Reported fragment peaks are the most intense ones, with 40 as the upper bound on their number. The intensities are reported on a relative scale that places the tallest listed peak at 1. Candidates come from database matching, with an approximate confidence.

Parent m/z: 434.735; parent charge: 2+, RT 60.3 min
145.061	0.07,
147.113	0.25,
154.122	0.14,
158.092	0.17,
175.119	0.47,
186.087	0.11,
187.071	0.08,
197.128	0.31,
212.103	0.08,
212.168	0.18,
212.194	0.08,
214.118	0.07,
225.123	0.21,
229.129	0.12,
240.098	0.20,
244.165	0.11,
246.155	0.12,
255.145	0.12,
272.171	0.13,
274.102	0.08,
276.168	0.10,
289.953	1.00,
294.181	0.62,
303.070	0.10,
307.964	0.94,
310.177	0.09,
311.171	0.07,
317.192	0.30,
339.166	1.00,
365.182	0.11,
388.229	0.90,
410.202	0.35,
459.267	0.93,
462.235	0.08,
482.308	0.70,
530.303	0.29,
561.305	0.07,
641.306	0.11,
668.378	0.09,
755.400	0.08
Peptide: (-17.03)-QLNAAAAAR (firm, 99%)
Modified residues: cyclisation to pyroglutamate on the N-terminus
Monoisotopic mass: 867.4563 Da
Cleavages seen: 7 of 8
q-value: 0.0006
Order not fixed by the main ion series: Q1-L2
Annotation:
145.061	0.07 "?",
147.113	0.25 "?",
154.122	0.14 "?",
158.092	0.17 "y1-NH3",
175.119	0.47 "y1",
186.087	0.11 "internal NA",
187.071	0.08 "?",
197.128	0.31 "a2",
212.103	0.08 "?",
212.168	0.18 "?",
212.194	0.08 "?",
214.118	0.07 "internal AAA",
225.123	0.21 "b2",
229.129	0.12 "y2-NH3",
240.098	0.20 "?",
244.165	0.11 "?",
246.155	0.12 "y2",
255.145	0.12 "?",
272.171	0.13 "?",
274.102	0.08 "?",
276.168	0.10 "?",
289.953	1.00 "?",
294.181	0.62 "?",
303.070	0.10 "?",
307.964	0.94 "?",
310.177	0.09 "?",
311.171	0.07 "a3",
317.192	0.30 "y3",
339.166	1.00 "b3",
365.182	0.11 "?",
388.229	0.90 "y4",
410.202	0.35 "b4",
459.267	0.93 "y5",
462.235	0.08 "?",
482.308	0.70 "?",
530.303	0.29 "y6",
561.305	0.07 "?",
641.306	0.11 "?",
668.378	0.09 "?",
755.400	0.08 "?"

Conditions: Species of origin: Chlamydomonas reinhardtii. Digestion of the proteins employed trypsin. Acquisition: HCD on Q Exactive HF.